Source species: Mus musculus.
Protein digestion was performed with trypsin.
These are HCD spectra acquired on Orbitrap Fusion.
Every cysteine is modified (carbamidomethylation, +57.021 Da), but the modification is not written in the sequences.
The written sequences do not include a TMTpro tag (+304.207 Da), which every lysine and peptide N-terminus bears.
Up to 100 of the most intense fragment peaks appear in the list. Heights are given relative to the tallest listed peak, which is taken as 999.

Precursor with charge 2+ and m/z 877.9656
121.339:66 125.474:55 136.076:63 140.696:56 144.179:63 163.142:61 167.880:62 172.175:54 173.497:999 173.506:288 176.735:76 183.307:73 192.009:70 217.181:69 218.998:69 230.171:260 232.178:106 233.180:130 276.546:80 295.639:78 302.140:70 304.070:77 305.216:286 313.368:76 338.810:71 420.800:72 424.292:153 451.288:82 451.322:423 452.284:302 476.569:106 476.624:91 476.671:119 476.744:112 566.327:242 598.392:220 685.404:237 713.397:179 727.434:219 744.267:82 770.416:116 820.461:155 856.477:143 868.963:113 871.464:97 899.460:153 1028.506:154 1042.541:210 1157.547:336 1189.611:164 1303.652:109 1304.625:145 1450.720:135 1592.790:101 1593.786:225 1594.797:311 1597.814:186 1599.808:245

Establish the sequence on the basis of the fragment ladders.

Precursor (2+) at m/z 877.9656: neutral mass 1753.917 Da.

y series, read from the C-terminus, beginning at water plus a proton (19.018):
y1 451.322: +432.304 = K(+304.21)
y2 598.392: +147.070 = F
y3 727.434: +129.042 = E
y4 856.477: +129.043 = E
y? 1042.541: +186.064 = tentatively W, or A + D, or E + G, order unknown
y? 1189.611: +147.070 = F
y? 1303.652: +114.041 = N
Gap between the last y ion and the whole peptide (MH+): 451.27 = F with the terminal +304.21

b series, reading in from the N-terminus, initial value a proton (1.007):
b1 452.284: +451.277 = F with the terminal +304.21
b2 566.327: +114.043 = N
b3 713.397: +147.070 = F
b4 770.416: +57.019 = G
b5 899.460: +129.044 = E
b6 1028.506: +129.046 = E
b7 1157.547: +129.041 = E
b8 1304.625: +147.078 = F
Gap between the last b ion and the whole peptide (MH+, less water): 432.29 = K(+304.21)

The sequence assigned to this spectrum is FNFGEEEFK, and its computed mass is 1753.917 Da.

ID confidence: confident, 99%
What each peak is:
mz,ion
451.32,y1
1157.55,b7
452.28,b1
305.22,cleaved tag
566.33,b2
685.40,a3
598.39,y2
727.43,y3
1042.54,y6
713.40,b3
1189.61,y7
1028.51,b6
899.46,b5
424.29,a1
1304.63,b8
856.48,y4
770.42,b4
868.96,parent-H2O²⁺
1303.65,y8
871.46,a5